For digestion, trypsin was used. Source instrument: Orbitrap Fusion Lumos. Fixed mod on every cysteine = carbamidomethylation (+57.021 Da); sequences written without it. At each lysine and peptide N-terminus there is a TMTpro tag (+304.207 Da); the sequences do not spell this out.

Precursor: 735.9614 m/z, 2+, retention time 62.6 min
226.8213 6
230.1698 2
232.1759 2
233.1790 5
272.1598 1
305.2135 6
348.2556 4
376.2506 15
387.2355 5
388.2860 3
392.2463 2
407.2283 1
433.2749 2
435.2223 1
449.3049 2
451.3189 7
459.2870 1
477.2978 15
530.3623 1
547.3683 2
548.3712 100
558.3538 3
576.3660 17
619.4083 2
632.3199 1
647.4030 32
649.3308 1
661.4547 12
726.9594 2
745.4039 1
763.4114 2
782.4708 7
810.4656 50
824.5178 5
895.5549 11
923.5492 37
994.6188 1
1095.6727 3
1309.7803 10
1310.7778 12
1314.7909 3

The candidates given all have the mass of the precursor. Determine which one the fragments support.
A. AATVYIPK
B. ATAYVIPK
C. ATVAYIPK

C fits best. Matching the b and y ions to the spectrum gives 9 for A, 9 for B and 13 for C.

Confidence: confident, 99%
Fragment assignments: 451.3189 = y1 | 548.3712 = y2 | 661.4547 = y3 | 824.5178 = y4 | 895.5549 = y5 | 994.6188 = y6 | 1095.6727 = y7 | 376.2506 = b1 | 477.2978 = b2 | 576.3660 = b3 | 647.4030 = b4 | 810.4656 = b5 | 923.5492 = b6 | 530.3623 = y2-H2O | 459.2870 = b2-H2O | 558.3538 = b3-H2O | 348.2556 = a1 | 449.3049 = a2 | 619.4083 = a4 | 782.4708 = a5 | 726.9594 = prec-H2O++ | 272.1598 = TVA internal | 435.2223 = TVAY internal | 305.2135 = tag ion